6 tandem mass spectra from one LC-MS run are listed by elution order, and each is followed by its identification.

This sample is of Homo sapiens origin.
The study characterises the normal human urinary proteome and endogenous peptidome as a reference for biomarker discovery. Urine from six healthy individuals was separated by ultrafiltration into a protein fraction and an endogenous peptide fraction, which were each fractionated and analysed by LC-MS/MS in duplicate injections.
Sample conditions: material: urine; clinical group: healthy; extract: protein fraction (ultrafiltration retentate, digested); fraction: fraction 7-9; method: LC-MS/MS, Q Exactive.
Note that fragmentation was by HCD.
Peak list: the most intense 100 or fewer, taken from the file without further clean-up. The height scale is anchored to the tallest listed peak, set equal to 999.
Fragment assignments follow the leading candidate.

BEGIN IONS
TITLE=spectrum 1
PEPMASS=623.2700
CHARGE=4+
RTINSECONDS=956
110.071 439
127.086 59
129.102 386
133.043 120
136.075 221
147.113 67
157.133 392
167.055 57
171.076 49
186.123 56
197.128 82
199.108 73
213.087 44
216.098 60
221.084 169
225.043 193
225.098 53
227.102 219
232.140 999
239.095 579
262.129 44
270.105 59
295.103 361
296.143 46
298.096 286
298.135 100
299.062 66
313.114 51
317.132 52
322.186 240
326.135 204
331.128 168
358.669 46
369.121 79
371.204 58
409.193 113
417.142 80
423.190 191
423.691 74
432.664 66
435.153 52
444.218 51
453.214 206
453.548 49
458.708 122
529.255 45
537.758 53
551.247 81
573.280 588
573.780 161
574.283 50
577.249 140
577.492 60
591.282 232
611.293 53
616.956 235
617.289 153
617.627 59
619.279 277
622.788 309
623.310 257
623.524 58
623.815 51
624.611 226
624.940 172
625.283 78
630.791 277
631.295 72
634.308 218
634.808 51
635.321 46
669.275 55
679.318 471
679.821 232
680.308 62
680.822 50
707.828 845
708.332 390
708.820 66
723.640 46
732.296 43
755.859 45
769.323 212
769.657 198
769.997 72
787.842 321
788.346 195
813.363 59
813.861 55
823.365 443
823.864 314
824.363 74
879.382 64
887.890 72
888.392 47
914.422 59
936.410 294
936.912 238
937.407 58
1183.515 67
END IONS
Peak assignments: 110.071 imm(H); 133.043 imm(C(cam)); 157.133 a2; 199.108 int. PE-CO; 213.087 int. PD; 227.102 int. PE; 232.140 y2; 298.096 int. HC[+57.0215]; 322.186 b3; 358.669 b6 2+; 423.190 b7 2+; 423.691 b7 2+ isotope; 435.153 int. HC[+57.0215]H; 444.218 y4; 453.214 y12 3+; 453.548 y12 3+ isotope; 458.708 b8 2+; 537.758 y9 2+; 573.280 y10 2+; 573.780 y10 2+ isotope; 574.283 y10 2+ 2nd isotope; 577.249 y20 4+; 591.282 a5; 619.279 b5; 630.791 y11 2+; 631.295 y11 2+ isotope; 679.318 y12 2+; 679.821 y12 2+ isotope; 707.828 y13 2+; 708.332 y13 2+ isotope; 723.640 y19 3+; 769.323 y20 3+; 769.657 y20 3+ isotope; 769.997 y20 3+ 2nd isotope; 787.842 y14 2+; 788.346 y14 2+ isotope; 823.365 y15 2+; 823.864 y15 2+ isotope; 824.363 y15 2+ 2nd isotope; 879.382 y16-NH3 2+; 887.890 y16 2+; 888.392 y16 2+ isotope; 936.410 y17 2+; 936.912 y17 2+ isotope; 937.407 y17 2+ 2nd isotope
Proposed peptide: ALHC[+57.0215]HPEAC[+57.0215]GPDATC[+57.0215]VNRPDGR, 0.90
Elemental formula: C99H156N36O34S3

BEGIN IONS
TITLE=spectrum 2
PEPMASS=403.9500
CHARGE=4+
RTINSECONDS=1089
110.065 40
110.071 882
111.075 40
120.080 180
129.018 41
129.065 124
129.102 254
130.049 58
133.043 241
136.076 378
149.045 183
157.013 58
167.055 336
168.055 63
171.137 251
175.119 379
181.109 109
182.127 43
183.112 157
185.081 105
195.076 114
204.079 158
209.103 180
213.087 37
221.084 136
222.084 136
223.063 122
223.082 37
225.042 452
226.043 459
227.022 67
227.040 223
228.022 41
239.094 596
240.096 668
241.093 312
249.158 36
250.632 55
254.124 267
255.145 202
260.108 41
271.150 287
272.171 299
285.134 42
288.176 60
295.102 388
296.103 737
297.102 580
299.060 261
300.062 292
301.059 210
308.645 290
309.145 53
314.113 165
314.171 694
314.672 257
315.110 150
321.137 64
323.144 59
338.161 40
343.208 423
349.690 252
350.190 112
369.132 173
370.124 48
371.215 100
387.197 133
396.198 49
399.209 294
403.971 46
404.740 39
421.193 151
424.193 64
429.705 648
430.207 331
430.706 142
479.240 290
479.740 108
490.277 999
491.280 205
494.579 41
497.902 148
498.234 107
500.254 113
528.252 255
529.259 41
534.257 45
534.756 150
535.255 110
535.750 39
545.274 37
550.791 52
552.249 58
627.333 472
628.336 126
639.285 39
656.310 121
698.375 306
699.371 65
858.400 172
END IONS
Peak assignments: 110.071 imm(H); 111.075 imm(H) isotope; 120.080 imm(F); 133.043 imm(C(cam)); 175.119 y1; 181.109 int. AH-CO; 209.103 int. AH; 254.124 b2-NH3; 255.145 y2-NH3; 260.108 int. VC[+57.0215]; 271.150 b2; 272.171 y2; 285.134 int. HF; 314.171 y5 2+; 314.672 y5 2+ isotope; 343.208 y3; 349.690 y6 2+; 350.190 y6 2+ isotope; 369.132 int. C[+57.0215]AH; 371.215 a3; 399.209 b3; 421.193 y7-NH3 2+; 424.193 b10 3+; 429.705 y7 2+; 430.207 y7 2+ isotope; 430.706 y7 2+ 2nd isotope; 479.240 y8 2+; 479.740 y8 2+ isotope; 490.277 y4; 491.280 y4 isotope; 500.254 a4; 528.252 b4; 529.259 b4 isotope; 534.756 y9-NH3 2+; 535.255 y9-NH3 2+ isotope; 627.333 y5; 628.336 y5 isotope; 639.285 b5-NH3; 656.310 b5; 698.375 y6; 858.400 y7
Proposed peptide: NRQEQVC[+57.0215]AHFAPR, 0.99
Elemental formula: C67H105N25O20S

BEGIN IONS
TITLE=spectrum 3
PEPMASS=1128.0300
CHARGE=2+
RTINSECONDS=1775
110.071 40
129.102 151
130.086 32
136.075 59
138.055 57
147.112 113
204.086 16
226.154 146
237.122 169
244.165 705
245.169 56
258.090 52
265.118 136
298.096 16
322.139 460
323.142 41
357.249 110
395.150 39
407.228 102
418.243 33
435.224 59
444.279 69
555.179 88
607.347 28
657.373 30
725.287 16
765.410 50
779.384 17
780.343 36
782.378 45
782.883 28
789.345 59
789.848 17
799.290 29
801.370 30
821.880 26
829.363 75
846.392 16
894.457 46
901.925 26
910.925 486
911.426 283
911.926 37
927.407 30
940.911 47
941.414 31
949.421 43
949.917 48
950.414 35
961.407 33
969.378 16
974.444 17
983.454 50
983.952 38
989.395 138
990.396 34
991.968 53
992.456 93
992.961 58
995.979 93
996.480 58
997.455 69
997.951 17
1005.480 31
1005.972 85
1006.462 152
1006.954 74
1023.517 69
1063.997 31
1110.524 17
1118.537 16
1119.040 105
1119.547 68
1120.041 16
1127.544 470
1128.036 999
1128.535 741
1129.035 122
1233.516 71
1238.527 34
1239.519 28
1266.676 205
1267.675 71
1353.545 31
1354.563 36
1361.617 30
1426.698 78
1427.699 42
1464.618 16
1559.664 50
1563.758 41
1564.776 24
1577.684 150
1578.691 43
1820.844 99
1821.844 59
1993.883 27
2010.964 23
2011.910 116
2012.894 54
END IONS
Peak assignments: 110.071 imm(H); 129.102 y1-H2O; 130.086 y1-NH3; 136.075 imm(Y); 147.112 y1; 226.154 y2-H2O; 237.122 a2; 244.165 y2; 245.169 y2 isotope; 258.090 int. PC[+57.0215]; 265.118 b2; 298.096 int. C[+57.0215]H; 322.139 b3; 323.142 b3 isotope; 357.249 y3; 395.150 int. PC[+57.0215]H; 407.228 a4; 435.224 b4; 444.279 y4; 555.179 int. PC[+57.0215]HC[+57.0215]; 607.347 y5; 765.410 y7; 782.378 y13 2+; 782.883 y13 2+ isotope; 801.370 a7; 829.363 b7; 894.457 y8; 901.925 y15-H2O 2+; 910.925 y15 2+; 911.426 y15 2+ isotope; 911.926 y15 2+ 2nd isotope; 940.911 b16-H2O 2+; 941.414 b16-H2O 2+ isotope; 989.395 b8; 990.396 b8 isotope; 995.979 y17 2+; 996.480 y17 2+ isotope; 997.455 b17-H2O 2+; 997.951 b17-H2O 2+ isotope; 1006.462 b17 2+; 1119.040 precursor-H2O 2+; 1119.547 precursor-H2O 2+ isotope; 1120.041 precursor-H2O 2+ 2nd isotope; 1128.036 precursor 2+; 1128.535 precursor 2+ isotope; 1129.035 precursor 2+ 2nd isotope; 1233.516 b10; 1266.676 y11; 1267.675 y11 isotope; 1361.617 b11; 1426.698 y12; 1427.699 y12 isotope; 1563.758 y13; 1820.844 y15; 1821.844 y15 isotope; 1993.883 b17-H2O; 2011.910 b17
Proposed peptide: TYGLPC[+57.0215]HC[+57.0215]PFKEGTYSLPK, 0.99
Elemental formula: C102H151N25O29S2

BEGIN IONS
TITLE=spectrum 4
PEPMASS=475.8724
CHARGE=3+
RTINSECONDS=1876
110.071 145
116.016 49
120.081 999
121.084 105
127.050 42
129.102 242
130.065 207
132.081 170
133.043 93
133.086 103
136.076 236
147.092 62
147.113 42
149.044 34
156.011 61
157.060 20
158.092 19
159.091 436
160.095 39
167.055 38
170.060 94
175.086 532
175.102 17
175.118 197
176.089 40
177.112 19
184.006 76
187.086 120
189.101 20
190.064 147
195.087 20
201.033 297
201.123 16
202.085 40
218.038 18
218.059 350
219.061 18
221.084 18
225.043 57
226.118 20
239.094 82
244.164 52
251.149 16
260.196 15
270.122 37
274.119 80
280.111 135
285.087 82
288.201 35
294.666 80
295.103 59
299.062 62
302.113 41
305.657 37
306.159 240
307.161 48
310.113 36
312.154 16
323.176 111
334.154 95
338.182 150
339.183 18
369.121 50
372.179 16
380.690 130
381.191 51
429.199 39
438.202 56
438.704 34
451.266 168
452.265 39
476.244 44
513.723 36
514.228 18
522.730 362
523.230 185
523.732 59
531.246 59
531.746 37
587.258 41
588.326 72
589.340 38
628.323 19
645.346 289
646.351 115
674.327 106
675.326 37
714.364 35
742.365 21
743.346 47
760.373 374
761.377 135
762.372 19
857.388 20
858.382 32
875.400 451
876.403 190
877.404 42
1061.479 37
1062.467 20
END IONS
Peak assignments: 110.071 imm(H); 120.081 imm(F); 121.084 imm(F) isotope; 133.043 imm(C(cam)); 136.076 imm(Y); 158.092 y1-NH3; 159.091 imm(W); 160.095 imm(W) isotope; 175.118 y1; 190.064 a2; 195.087 int. GH; 218.059 b2; 219.061 b2 isotope; 251.149 int. HL; 274.119 int. WD-CO; 294.666 y4 2+; 302.113 int. WD; 306.159 int. FW-CO; 307.161 int. FW-CO isotope; 310.113 int. N[+0.9840]GH; 323.176 y5 2+; 334.154 int. FW; 338.182 y2; 339.183 y2 isotope; 372.179 y6-NH3 2+; 380.690 y6 2+; 381.191 y6 2+ isotope; 429.199 y7-H2O 2+; 438.202 y7 2+; 438.704 y7 2+ isotope; 451.266 y3; 452.265 y3 isotope; 522.730 y8-NH3 2+; 523.230 y8-NH3 2+ isotope; 523.732 y8-NH3 2+ 2nd isotope; 531.246 y8 2+; 531.746 y8 2+ isotope; 588.326 y4; 628.323 y5-NH3; 645.346 y5; 646.351 y5 isotope; 743.346 y6-NH3; 760.373 y6; 761.377 y6 isotope; 857.388 y7-H2O; 875.400 y7; 876.403 y7 isotope; 877.404 y7 2nd isotope; 1061.479 y8
Proposed peptide: GC[+57.0215]FWDN[+0.9840]GHLYR, 0.99
Elemental formula: C64H84N18O18S

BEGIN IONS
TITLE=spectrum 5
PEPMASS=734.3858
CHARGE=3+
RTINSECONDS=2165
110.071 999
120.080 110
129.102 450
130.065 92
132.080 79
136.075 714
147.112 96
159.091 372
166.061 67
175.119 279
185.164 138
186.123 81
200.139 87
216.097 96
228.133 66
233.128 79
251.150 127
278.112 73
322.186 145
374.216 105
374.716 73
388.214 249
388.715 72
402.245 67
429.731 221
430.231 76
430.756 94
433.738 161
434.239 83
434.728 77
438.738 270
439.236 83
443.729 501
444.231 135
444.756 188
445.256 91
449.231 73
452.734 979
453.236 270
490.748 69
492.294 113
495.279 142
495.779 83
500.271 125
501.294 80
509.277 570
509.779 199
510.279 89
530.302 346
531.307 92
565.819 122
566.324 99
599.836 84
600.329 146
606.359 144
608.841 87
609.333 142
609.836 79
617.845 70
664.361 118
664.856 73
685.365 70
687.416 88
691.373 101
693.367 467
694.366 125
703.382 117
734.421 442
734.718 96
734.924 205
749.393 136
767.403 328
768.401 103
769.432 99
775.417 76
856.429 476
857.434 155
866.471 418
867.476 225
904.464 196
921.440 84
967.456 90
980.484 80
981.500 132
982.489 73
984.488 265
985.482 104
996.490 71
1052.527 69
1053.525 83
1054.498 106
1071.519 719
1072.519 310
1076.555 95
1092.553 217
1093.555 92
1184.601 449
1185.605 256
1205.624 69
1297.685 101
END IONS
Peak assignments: 110.071 imm(H); 136.075 imm(Y); 175.119 y1; 216.097 int. SQ; 228.133 int. AGV; 251.150 int. HL; 402.245 y4; 443.729 b8-H2O 2+; 444.231 b8-H2O 2+ isotope; 452.734 b8 2+; 453.236 b8 2+ isotope; 500.271 b9-H2O 2+; 509.277 b9 2+; 509.779 b9 2+ isotope; 510.279 b9 2+ 2nd isotope; 530.302 y6; 531.307 y6 isotope; 565.819 b10 2+; 566.324 b10 2+ isotope; 600.329 b11-H2O 2+; 609.333 b11 2+; 609.836 b11 2+ isotope; 664.361 b12-H2O 2+; 691.373 y19 3+; 693.367 y7; 694.366 y7 isotope; 749.393 b7-H2O; 767.403 b7; 768.401 b7 isotope; 856.429 y8; 857.434 y8 isotope; 904.464 b8; 967.456 y9-NH3; 984.488 y9; 1054.498 y10-NH3; 1071.519 y10; 1072.519 y10 isotope; 1184.601 y11; 1185.605 y11 isotope; 1297.685 y12
Proposed peptide: EPRPSLSHLLSQYYGAGVAR, 0.98
Elemental formula: C98H153N29O29

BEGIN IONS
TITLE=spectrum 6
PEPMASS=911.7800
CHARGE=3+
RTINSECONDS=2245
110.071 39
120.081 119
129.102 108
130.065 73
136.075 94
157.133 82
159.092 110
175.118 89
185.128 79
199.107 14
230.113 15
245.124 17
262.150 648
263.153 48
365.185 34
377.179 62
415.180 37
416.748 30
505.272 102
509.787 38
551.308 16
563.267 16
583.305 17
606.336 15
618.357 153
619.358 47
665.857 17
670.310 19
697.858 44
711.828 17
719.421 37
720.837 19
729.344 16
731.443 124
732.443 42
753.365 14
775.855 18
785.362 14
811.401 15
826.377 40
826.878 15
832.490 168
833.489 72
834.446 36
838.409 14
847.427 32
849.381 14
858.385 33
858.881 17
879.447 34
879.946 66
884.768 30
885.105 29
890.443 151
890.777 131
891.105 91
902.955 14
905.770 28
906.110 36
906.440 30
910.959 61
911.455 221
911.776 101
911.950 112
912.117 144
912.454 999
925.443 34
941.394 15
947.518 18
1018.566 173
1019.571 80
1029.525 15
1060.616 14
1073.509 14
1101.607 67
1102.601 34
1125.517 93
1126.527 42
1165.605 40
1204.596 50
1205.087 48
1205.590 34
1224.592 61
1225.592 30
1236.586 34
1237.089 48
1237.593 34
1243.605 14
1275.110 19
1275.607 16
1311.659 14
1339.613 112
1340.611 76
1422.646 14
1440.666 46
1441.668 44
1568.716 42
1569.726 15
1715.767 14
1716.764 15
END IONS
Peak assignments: 136.075 imm(Y); 157.133 a2; 159.092 imm(W); 175.118 y1; 185.128 b2; 230.113 int. TQ; 245.124 y2-NH3; 262.150 y2; 263.153 y2 isotope; 377.179 y3; 415.180 b4; 416.748 y7 2+; 505.272 y4; 509.787 y8 2+; 551.308 y9-CH4SO 2+; 563.267 b9 2+; 583.305 y9 2+; 618.357 y5; 619.358 y5 isotope; 665.857 y11-CH4SO 2+; 670.310 b11 2+; 697.858 y11 2+; 711.828 b12-H2O 2+; 720.837 b12 2+; 731.443 y6; 732.443 y6 isotope; 775.855 b13-H2O 2+; 832.490 y7; 833.489 y7 isotope; 847.427 b7; 849.381 b14-H2O 2+; 858.385 b14 2+; 858.881 b14 2+ isotope; 890.443 precursor-CH4SO 3+; 890.777 precursor-CH4SO 3+ isotope; 891.105 precursor-CH4SO 3+ 2nd isotope; 905.770 precursor-H2O 3+; 906.110 precursor-H2O 3+ isotope; 906.440 precursor-H2O 3+ 2nd isotope; 911.776 precursor 3+; 912.117 precursor 3+ isotope; 1018.566 y8; 1019.571 y8 isotope; 1101.607 y9-CH4SO; 1102.601 y9-CH4SO isotope; 1125.517 b9; 1126.527 b9 isotope; 1165.605 y9; 1224.592 b10; 1225.592 b10 isotope; 1236.586 b20 2+; 1237.089 b20 2+ isotope; 1237.593 b20 2+ 2nd isotope; 1275.110 y20 2+; 1275.607 y20 2+ isotope; 1339.613 b11; 1340.611 b11 isotope; 1422.646 b12-H2O; 1440.666 b12; 1441.668 b12 isotope; 1568.716 b13; 1569.726 b13 isotope; 1715.767 b14; 1716.764 b14 isotope
Proposed peptide: LADDLYRYDVDTQM[+15.9949]WTILKDSR, 0.99
Elemental formula: C120H185N31O40S